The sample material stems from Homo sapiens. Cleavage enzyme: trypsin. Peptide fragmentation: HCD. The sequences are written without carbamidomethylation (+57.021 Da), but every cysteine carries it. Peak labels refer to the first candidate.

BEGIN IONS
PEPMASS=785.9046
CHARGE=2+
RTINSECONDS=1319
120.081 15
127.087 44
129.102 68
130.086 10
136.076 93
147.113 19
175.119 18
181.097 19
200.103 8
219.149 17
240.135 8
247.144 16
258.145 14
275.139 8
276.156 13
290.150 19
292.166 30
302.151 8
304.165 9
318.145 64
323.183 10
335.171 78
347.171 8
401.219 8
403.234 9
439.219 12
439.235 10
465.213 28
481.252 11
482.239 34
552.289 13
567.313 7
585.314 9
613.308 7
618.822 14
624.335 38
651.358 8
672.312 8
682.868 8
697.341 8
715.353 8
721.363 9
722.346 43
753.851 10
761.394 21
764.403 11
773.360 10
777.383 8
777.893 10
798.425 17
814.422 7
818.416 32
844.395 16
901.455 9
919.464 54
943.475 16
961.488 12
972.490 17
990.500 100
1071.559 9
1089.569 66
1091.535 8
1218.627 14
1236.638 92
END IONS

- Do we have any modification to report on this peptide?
  Yes, specifically carbamylation on the N-terminus.

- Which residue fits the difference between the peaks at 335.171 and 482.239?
  The gap is 147.068, which matches phenylalanine (F), residue mass 147.068.

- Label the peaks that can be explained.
  y1 147.113, y2 276.156, y3 439.219, y4 567.313, y5 624.335, y6 761.394, y7 818.416, y8 919.464, y9 990.500, y10 1089.569, y11 1236.638, y11++ 618.822, y12++ 682.868, b2 335.171, b3 482.239, y1-H2O 129.102, y1-NH3 130.086, y2-H2O 258.145, y8-H2O 901.455, y9-H2O 972.490, y10-H2O 1071.559, y11-H2O 1218.627, b2-NH3 318.145, b3-NH3 465.213, int FV-CO 219.149, int FV 247.144, int KY 292.166, int HGK 323.183, Imm-F 120.081, Imm-Y 136.076

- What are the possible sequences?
  1. [Carbamyl]-YKFVATGHGKYEK, almost certain

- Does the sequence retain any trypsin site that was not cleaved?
  Yes, 2; the enzyme did not cut after K2 and K10.

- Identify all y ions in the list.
  y1, y2, y3, y4, y5, y6, y7, y8, y9, y10, y11 and y12.